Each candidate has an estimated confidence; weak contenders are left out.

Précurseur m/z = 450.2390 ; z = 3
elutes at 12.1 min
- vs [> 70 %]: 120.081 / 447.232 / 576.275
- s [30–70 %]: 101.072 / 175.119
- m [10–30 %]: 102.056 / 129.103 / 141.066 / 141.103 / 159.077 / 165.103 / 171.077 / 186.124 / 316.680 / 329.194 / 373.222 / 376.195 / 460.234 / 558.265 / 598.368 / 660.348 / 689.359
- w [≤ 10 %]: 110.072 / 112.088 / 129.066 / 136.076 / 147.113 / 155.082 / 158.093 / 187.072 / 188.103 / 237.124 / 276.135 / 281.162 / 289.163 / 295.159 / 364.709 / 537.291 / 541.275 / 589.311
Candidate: FQK(+57.02)QALEASNR 0.70
Annotation: [(101.07, "immonium Q"), (102.06, "immonium E"), (112.09, "immonium R-NH3"), (120.08, "immonium F"), (141.07, "internal-AS-H2O"), (158.09, "y1-NH3"), (159.08, "internal-AS"), (175.12, "y1"), (276.14, "b2"), (289.16, "y2"), (295.16, "b4++"), (376.20, "y3"), (447.23, "y4"), (537.29, "y9++"), (558.27, "y5-H2O"), (576.28, "y5"), (589.31, "b4"), (660.35, "b5"), (689.36, "y6")]

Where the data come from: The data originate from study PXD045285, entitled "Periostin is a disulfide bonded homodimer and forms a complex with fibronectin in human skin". The sample is from Homo sapiens. Recorded for this sample: material: skin; fraction: upper gel band. The digest was prepared with trypsin. Recorded with HCD fragmentation (instrument: Orbitrap Eclipse).